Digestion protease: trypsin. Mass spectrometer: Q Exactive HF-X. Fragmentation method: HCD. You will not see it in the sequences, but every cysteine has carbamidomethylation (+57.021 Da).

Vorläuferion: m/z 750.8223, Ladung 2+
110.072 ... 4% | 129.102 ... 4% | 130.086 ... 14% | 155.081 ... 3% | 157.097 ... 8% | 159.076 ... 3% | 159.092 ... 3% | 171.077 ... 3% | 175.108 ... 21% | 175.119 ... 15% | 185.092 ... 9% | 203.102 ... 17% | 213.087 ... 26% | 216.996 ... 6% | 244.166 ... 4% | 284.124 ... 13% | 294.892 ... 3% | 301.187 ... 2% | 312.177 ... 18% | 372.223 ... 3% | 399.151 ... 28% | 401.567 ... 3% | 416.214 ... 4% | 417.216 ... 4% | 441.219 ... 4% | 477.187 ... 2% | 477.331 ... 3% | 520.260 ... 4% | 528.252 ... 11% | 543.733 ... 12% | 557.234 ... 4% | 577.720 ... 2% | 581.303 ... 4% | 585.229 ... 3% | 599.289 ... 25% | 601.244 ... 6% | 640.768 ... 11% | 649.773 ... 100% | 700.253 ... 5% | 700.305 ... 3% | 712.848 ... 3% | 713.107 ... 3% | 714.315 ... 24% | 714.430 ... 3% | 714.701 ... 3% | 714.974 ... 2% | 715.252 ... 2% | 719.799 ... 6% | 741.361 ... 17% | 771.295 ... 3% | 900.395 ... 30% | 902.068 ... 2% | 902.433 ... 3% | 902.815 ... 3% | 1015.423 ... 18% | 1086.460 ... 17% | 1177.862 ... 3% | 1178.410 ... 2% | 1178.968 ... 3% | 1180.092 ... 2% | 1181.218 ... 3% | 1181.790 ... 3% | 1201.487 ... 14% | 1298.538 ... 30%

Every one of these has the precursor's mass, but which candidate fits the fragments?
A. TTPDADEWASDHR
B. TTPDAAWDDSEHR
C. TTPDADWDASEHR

TTPDADWDASEHR (C). The b and y ion matches total 12 for A, 13 for B and 15 for C.

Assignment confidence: 99%
Marked peaks:
649.773 y_11++
900.395 y_7
1298.538 y_11
399.151 int(PDAD)
213.087 int(PD)
599.289 y_5
714.315 y_6
175.108 a_2
312.177 y_2
1015.423 y_8
1086.460 y_9
203.102 b_2
175.119 y_1
1201.487 y_10
284.124 int(PDA)
543.733 y_9++
528.252 y_4
640.768 y_11-H2O++
185.092 b_2-H2O
601.244 b_6
700.253 int(PDADWD)
110.072 Imm-H
441.219 y_3
585.229 int(PDADW)
159.076 int(AS)
159.092 Imm-W